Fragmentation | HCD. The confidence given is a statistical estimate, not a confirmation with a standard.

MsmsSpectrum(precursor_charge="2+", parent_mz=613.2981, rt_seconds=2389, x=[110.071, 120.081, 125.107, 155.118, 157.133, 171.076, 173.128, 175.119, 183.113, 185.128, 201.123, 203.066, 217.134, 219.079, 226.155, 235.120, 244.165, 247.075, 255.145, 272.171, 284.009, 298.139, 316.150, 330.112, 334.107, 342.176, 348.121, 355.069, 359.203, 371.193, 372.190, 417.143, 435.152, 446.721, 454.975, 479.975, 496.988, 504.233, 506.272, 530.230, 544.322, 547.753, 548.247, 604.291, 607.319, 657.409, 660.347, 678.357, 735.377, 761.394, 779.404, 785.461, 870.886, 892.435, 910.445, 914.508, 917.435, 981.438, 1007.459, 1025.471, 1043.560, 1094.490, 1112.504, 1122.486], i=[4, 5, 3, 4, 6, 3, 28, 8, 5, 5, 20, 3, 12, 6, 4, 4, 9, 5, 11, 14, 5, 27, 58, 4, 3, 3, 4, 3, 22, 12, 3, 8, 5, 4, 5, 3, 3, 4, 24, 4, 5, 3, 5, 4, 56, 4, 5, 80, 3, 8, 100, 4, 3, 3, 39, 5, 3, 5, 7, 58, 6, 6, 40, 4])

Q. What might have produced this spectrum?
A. LSDMTATFSPR 99%

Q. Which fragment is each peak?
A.
* 175.119 = y1
* 272.171 = y2
* 359.203 = y3
* 506.272 = y4
* 607.319 = y5
* 678.357 = y6
* 779.404 = y7
* 910.445 = y8
* 1025.471 = y9
* 1112.504 = y10
* 201.123 = b2
* 316.150 = b3
* 255.145 = y2-NH3
* 342.176 = y3-NH3
* 660.347 = y6-H2O
* 761.394 = y7-H2O
* 892.435 = y8-H2O
* 446.721 = y8-H2O 2+
* 1007.459 = y9-H2O
* 504.233 = y9-H2O 2+
* 1094.490 = y10-H2O
* 547.753 = y10-H2O 2+
* 183.113 = b2-H2O
* 298.139 = b3-H2O
* 530.230 = b5-H2O
* 173.128 = a2
* 604.291 = prec-H2O 2+
* 203.066 = int(SD)
* 219.079 = int(DM-CO)
* 247.075 = int(DM)
* 330.112 = int(DMT-H2O)
* 334.107 = int(SDM)
* 348.121 = int(DMT)
* 435.152 = int(SDMT)
* 120.081 = imm(F)

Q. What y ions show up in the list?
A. y1, y2, y3, y4, y5, y6, y7, y8, y9 and y10.

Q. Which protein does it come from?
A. Early growth response protein 1 (EGR1, P18146), residues 528 to 538.

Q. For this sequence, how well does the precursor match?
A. The computed m/z is 613.2977; the error is therefore +0.6 ppm.

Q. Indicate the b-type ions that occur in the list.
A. b2 and b3.